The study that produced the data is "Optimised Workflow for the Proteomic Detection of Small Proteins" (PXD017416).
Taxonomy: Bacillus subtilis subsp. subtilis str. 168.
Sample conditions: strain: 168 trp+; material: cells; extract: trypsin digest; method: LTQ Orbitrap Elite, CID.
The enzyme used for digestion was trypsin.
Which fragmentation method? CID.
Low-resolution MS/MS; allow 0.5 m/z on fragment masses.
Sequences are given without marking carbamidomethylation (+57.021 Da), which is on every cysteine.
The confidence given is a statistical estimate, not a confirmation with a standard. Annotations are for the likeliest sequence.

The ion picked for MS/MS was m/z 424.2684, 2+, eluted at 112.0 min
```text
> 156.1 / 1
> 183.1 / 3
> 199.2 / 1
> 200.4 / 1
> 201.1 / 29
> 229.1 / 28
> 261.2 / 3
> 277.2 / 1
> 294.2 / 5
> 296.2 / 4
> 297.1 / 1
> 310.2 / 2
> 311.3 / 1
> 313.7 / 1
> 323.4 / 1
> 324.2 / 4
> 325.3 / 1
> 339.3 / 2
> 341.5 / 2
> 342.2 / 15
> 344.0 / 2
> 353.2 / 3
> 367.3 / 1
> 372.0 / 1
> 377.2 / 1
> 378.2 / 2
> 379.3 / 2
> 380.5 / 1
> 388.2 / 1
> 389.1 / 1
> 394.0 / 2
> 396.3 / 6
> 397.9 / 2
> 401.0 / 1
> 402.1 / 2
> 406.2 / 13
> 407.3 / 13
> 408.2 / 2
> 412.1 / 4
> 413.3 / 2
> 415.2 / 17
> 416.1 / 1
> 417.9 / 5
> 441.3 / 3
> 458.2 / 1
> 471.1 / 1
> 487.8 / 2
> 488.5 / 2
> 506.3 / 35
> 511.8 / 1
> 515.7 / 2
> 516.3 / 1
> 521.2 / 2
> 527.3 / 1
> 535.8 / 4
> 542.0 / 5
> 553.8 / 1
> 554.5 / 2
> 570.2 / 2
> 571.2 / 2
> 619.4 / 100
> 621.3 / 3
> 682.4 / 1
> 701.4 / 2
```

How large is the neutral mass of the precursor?
In daltons, 846.522, from (m/z − 1.00728) × 2.

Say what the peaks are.
y2+ +FK at 294.2, y3+ +I at 407.3, y4+ +V at 506.3, y5+ +I at 619.4, b2+ +DL at 229.1, b3+ +I at 342.2, b4+ +V at 441.3, b6+ +IF at 701.4, b3-H2O+ at 324.2, a2+ at 201.1, prec-H2O++ at 415.2, y3+ isotope at 408.2

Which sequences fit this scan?
DLIVIFK (confident)

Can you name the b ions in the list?
b2, b3, b4 and b6.

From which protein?
SPbeta prophage-derived sublancin-168-processing and transport ATP-binding protein SunT (sunT, P68579), residues 53 to 59.

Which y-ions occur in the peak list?
y2, y3, y4 and y5.

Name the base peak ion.
mz=619.4; ion=y5+; description=the last 5 residues (IVIFK), charge 1+